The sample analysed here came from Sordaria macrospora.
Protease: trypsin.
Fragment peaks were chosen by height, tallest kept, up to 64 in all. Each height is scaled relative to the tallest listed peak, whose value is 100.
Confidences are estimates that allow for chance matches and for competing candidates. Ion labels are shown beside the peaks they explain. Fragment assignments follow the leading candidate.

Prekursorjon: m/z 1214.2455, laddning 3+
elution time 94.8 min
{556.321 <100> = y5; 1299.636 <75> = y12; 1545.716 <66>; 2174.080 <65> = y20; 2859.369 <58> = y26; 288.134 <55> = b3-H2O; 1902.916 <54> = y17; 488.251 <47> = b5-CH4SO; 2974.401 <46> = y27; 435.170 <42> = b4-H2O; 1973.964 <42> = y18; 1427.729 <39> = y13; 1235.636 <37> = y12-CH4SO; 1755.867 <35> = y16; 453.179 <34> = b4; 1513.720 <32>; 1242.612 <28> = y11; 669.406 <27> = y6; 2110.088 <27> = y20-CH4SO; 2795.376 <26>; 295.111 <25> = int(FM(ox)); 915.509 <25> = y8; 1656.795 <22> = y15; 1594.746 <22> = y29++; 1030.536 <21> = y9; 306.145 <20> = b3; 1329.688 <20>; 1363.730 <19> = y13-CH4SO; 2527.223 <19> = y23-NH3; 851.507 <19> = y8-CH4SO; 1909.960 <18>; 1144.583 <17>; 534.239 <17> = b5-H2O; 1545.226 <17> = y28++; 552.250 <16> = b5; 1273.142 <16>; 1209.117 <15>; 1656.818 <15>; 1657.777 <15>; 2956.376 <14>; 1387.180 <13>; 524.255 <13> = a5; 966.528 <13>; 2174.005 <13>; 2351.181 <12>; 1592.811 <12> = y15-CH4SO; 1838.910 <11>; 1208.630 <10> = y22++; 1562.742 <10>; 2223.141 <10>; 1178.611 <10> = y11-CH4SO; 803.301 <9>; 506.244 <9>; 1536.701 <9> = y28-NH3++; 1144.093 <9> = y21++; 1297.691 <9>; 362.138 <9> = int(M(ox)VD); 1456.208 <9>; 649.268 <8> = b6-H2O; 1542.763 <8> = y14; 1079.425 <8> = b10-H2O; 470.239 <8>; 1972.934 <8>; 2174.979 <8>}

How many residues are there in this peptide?
Number of residues: 33.

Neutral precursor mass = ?
That works out to 3639.715 Da: (m/z − 1.00728) × 3.

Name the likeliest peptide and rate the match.
- GTFM(ox)VDDSDLQEISLAFVNDKGPDDM(ox)VLPNGLR	99%

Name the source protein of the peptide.
Uncharacterized protein (SMACR_08935, A0A8S8ZPW9), residues 554 to 586.

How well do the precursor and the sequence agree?
Calculated m/z: 1214.2430; error: +2.0 ppm.

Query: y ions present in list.
y5, y6, y8, y9, y11, y12, y13, y14, y15, y16, y17, y18, y20, y21, y22, y26, y27, y28 and y29.

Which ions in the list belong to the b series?
b3, b4 and b5.